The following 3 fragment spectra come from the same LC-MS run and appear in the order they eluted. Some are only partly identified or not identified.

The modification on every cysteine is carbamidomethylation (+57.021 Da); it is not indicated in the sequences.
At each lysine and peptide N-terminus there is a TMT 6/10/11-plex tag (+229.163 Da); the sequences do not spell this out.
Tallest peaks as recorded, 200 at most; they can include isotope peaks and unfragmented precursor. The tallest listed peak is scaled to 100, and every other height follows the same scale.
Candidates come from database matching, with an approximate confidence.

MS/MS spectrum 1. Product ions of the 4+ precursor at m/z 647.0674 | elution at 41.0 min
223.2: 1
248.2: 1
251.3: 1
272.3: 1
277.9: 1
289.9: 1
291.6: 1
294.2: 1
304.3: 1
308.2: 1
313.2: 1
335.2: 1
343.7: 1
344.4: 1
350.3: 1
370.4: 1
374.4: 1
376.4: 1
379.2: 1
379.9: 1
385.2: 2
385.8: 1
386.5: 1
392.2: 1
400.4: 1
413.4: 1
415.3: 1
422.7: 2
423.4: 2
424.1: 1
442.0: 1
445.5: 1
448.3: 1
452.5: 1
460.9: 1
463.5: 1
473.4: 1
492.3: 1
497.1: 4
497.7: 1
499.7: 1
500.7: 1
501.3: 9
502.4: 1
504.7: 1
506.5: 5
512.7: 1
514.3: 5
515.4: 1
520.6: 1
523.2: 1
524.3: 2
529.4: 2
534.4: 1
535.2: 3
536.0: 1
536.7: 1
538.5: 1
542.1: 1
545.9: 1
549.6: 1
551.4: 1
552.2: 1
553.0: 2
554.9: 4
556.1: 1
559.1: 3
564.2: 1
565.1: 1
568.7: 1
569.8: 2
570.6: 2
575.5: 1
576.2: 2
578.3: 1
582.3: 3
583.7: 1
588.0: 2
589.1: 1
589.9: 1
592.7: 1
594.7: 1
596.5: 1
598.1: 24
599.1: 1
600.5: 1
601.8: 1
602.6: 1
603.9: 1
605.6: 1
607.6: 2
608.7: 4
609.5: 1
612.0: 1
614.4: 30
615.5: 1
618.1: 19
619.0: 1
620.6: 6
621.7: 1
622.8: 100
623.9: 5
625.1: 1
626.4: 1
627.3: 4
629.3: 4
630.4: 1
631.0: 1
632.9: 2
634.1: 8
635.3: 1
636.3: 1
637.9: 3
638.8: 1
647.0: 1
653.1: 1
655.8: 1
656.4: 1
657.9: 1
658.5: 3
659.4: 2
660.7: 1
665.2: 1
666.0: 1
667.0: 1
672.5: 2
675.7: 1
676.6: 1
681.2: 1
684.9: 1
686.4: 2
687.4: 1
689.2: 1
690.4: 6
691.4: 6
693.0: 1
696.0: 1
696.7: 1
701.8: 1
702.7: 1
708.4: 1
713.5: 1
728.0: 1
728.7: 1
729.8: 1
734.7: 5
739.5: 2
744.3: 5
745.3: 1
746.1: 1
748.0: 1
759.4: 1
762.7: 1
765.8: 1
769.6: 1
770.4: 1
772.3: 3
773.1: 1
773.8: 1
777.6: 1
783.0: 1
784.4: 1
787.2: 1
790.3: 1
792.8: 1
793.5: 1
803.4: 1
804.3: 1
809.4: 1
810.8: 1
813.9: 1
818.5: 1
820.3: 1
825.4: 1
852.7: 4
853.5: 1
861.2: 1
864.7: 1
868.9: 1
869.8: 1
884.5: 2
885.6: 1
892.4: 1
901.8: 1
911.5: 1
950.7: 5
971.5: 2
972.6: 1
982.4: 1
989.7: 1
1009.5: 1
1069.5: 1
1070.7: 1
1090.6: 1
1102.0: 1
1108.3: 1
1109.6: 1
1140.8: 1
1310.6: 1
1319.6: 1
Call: KQGGGDHQIHSAS[+79.9663]DDEIPR - moderate or KQGGGDHQIHS[+79.9663]ASDDEIPR - very low
Fragment assignments for the leading candidate: 501.3 -> b6²⁺ | 514.3 -> y4 | 515.4 -> y4 iso1 | 554.9 -> y10-H3PO4²⁺ | 620.6 -> b14-H3PO4³⁺ | 622.8 -> precursor-H3PO4⁴⁺ | 629.3 -> y5 | 630.4 -> y5 iso1 | 690.4 -> b9²⁺ | 744.3 -> y6 | 745.3 -> y6 iso1

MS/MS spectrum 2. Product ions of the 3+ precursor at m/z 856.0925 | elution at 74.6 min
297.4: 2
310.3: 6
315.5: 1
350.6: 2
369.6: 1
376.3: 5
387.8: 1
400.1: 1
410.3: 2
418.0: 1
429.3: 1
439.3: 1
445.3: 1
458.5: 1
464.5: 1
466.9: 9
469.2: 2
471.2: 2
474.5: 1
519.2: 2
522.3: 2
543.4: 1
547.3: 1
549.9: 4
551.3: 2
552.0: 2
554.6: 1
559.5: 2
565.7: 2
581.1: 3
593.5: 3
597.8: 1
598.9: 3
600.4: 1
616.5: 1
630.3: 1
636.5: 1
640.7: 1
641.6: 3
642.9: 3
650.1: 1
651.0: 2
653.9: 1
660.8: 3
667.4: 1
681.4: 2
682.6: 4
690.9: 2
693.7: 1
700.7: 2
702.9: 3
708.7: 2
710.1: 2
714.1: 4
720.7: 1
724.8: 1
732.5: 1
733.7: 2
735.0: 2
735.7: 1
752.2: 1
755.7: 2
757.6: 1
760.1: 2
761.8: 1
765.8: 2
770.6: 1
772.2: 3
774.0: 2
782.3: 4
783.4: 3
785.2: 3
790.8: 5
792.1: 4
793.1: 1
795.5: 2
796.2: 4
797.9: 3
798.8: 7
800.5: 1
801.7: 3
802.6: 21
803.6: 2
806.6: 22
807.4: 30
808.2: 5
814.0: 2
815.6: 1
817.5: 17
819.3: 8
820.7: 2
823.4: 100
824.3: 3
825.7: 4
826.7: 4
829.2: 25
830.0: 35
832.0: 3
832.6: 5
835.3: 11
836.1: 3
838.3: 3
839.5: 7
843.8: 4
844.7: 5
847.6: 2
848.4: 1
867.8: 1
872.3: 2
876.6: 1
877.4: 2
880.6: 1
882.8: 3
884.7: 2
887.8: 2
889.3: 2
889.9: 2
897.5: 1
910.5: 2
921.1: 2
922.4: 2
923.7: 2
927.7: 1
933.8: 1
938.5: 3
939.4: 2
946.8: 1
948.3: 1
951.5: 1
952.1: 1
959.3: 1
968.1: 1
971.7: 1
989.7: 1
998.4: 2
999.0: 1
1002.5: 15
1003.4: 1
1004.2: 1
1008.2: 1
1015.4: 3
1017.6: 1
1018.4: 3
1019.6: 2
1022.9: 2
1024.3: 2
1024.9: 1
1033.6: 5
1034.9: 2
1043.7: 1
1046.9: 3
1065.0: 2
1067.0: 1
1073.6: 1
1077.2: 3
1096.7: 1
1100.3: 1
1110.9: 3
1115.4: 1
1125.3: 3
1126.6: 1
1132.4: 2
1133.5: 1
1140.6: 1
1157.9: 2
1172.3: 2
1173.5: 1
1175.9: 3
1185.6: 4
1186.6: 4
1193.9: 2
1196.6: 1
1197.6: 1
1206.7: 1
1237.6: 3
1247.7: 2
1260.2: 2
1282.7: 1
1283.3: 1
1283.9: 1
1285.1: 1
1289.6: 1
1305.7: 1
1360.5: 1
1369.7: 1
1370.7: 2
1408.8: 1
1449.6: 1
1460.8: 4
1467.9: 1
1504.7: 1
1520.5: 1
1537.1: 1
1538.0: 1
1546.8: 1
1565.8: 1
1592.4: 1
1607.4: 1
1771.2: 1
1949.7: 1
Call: M[+15.9949]GPSSSPIPSPSPS[+79.9663]PTDSKR - moderate or M[+15.9949]GPSSSPIPSPS[+79.9663]PSPTDSKR - very low or M[+15.9949]GPSSSPIPSPSPSPTDS[+79.9663]KR - very low
From protein: Protein kinase C gamma type (Prkcg, P63318)
Taxon: Mus musculus
Fragment assignments for the leading candidate: 466.9 -> y6²⁺ | 690.9 -> y10²⁺ | 733.7 -> y12-H3PO4²⁺ | 792.1 -> b6 | 793.1 -> b6 iso1 | 817.5 -> b15-H3PO4²⁺ or b14²⁺ | 823.4 -> precursor-H3PO4³⁺ | 830.0 -> y13-H2O²⁺ | 835.3 -> y5 | 836.1 -> y5 iso1 | 889.3 -> b7 | 1002.5 -> b8 | 1003.4 -> b8 iso1 | 1185.6 -> y9-H3PO4 | 1370.7 -> b12

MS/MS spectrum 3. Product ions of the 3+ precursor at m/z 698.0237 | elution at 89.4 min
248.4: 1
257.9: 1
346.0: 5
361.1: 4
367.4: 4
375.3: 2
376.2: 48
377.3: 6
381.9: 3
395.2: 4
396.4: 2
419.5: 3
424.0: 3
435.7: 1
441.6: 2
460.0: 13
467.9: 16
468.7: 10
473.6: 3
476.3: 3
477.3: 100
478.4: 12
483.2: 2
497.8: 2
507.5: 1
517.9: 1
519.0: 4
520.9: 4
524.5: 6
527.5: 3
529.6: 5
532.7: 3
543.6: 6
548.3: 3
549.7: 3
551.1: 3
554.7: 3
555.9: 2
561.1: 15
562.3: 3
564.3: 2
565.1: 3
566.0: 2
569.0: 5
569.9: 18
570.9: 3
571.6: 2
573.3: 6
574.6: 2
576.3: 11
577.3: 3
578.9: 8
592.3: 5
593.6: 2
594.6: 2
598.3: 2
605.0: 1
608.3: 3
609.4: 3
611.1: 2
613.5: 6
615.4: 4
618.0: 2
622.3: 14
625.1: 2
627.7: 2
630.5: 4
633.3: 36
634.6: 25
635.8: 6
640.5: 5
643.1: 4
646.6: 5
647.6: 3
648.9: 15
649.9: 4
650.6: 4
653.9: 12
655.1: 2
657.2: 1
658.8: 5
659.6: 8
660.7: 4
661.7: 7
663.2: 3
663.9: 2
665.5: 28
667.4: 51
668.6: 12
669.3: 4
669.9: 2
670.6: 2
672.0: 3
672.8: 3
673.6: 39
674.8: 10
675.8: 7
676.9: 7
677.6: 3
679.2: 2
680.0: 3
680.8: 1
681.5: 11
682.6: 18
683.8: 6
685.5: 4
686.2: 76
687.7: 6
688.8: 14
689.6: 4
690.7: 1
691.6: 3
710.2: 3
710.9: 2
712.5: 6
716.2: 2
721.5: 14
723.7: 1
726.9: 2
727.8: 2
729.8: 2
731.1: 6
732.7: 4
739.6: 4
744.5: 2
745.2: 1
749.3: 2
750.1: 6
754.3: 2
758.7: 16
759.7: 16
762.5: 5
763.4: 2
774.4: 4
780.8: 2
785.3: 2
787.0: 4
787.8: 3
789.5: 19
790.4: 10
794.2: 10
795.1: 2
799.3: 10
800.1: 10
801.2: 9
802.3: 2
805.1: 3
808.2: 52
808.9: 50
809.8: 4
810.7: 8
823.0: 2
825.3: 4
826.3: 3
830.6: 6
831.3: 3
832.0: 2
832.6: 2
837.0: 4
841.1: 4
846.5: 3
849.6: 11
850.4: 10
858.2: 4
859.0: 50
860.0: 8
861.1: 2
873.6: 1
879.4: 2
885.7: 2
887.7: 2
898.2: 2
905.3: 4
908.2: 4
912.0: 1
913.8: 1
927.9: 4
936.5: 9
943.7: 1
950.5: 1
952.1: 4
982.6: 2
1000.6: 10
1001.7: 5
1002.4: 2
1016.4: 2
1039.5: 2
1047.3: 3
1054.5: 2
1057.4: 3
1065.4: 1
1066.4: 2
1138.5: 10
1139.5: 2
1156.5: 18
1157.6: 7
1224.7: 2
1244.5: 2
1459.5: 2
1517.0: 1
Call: SLSGST[+79.9663]NTVSSEGVTK - very low or SLS[+79.9663]GSTNTVSSEGVTK - very low or SLSGS[+79.9663]TNTVSSEGVTK - very low or S[+79.9663]LSGSTNTVSSEGVTK - very low
From protein: Syntaxin-binding protein 5-like (Stxbp5l, Q5DQR4)
Taxon: Mus musculus
Fragment assignments for the leading candidate: 376.2 -> y1 | 377.3 -> y1 iso1 | 477.3 -> y2 | 478.4 -> y2 iso1 | 569.9 -> b9-H2O²⁺ | 576.3 -> y3 | 577.3 -> y3 iso1 | 578.9 -> b9²⁺ | 622.3 -> b10²⁺ | 633.3 -> y4 | 665.5 -> precursor-H3PO4³⁺ | 667.4 -> y11-H3PO4²⁺ | 681.5 -> b12-H3PO4²⁺ | 721.5 -> b12-H2O²⁺ | 758.7 -> b13²⁺ | 762.5 -> y5 | 763.4 -> y5 iso1 | 799.3 -> b14-H2O²⁺ | 808.2 -> b14²⁺ | 849.6 -> y6 | 859.0 -> b15²⁺ | 936.5 -> y7 | 1057.4 -> b8 | 1138.5 -> b9-H2O | 1139.5 -> b9-H2O iso1 | 1156.5 -> b9 | 1157.6 -> b9 iso1

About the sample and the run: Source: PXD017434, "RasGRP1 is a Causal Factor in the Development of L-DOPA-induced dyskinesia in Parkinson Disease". Biological source: Mus musculus. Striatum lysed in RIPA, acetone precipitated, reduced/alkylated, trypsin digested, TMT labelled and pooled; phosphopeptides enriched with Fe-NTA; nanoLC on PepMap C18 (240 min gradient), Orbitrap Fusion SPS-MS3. Experimental condition: material: striatum; treatment: L-DOPA; extract: phosphopeptide enrichment (Fe-NTA). The digestion used trypsin. MS2 spectra: CID, acquired on Orbitrap Fusion. Expect fragment mass errors of up to 0.5 m/z.